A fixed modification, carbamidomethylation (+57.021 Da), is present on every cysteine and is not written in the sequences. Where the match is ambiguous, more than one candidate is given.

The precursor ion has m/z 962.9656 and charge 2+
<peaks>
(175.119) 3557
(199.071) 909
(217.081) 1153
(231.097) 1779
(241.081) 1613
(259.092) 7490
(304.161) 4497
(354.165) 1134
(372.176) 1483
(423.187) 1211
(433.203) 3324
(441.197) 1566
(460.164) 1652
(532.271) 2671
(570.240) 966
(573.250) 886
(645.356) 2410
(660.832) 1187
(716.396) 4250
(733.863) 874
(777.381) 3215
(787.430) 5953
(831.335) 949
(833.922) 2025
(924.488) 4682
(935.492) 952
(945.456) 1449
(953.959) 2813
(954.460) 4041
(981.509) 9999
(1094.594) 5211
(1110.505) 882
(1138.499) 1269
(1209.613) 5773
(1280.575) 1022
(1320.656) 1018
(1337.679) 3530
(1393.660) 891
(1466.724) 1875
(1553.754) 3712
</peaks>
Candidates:
- EEISEQDLGHAALVEER - very high, 99%
Elemental formula: C80H129N23O32
Calculated monoisotopic mass: 1923.9174 Da
Explained intensity: 96%
Bonds covered: 15 of 16
Measured neutral mass: 1923.917 Da
Cleavage: one end was not made by the enzyme
Assignments: [(175.119, "y1"), (199.071, "int(SE-H2O)"), (217.081, "int(SE)"), (231.097, "a2"), (241.081, "b2-H2O"), (259.092, "b2"), (304.161, "y2"), (354.165, "b3-H2O"), (372.176, "b3"), (433.203, "y3"), (441.197, "b4-H2O"), (460.164, "int(SEQD)"), (532.271, "y4"), (570.240, "b5-H2O"), (645.356, "y5"), (660.832, "y12-NH3++"), (716.396, "y6"), (733.863, "y13++"), (777.381, "y14++"), (787.430, "y7"), (831.335, "b7"), (833.922, "y15++"), (924.488, "y8"), (953.959, "parent-H2O++"), (954.460, "parent-NH3++"), (981.509, "y9"), (1094.594, "y10"), (1110.505, "a10"), (1138.499, "b10"), (1209.613, "y11"), (1280.575, "b12"), (1320.656, "y12-NH3"), (1337.679, "y12"), (1393.660, "b13"), (1466.724, "y13"), (1553.754, "y14")]

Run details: Experimental condition: organism: Metallosphaera javensis; material: whole cells; treatment: none (host monoculture). Digested with trypsin. The fragmentation method was HCD, and the measurements were made on Orbitrap Exploris 480.